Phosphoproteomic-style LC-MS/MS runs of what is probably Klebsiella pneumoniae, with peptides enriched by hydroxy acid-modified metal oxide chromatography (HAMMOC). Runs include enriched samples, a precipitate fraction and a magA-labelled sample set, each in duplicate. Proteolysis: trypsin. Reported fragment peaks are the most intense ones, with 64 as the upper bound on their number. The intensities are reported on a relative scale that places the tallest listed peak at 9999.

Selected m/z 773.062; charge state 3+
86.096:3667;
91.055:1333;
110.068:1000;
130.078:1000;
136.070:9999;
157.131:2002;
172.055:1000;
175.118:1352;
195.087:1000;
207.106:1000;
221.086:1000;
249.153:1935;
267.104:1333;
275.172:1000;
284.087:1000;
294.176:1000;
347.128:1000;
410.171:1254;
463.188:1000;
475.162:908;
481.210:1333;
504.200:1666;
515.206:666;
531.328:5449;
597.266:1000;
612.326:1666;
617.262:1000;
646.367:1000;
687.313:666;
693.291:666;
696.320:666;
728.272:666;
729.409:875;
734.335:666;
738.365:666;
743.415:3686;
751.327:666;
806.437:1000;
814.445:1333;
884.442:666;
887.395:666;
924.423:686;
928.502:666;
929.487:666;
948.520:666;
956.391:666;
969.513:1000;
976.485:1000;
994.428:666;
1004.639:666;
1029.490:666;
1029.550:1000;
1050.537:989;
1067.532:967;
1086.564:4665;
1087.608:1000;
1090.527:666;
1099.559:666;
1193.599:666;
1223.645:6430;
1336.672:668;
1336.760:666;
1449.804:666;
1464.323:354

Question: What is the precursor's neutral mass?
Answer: It is 2316.164 Da, since (m/z − 1.00728) × 3 gives that value.

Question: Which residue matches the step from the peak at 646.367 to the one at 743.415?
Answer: They sit 97.048 apart, and that matches proline (P) (residue mass 97.053).

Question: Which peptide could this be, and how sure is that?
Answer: LAYGNGEYLIHGTNAPDSVGLR
Conf.: very high, 99%

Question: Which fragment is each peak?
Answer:
  86.096 immonium L/I
  157.131 a2
  175.118 y1
  195.087 internal HG
  531.328 y5
  612.326 y12(2+)
  646.367 y6
  687.313 b7-18
  743.415 y7
  814.445 y8
  928.502 y9
  976.485 y19-18(2+)
  1029.550 y10
  1086.564 y11
  1223.645 y12
  1336.672 y13
  1449.804 y14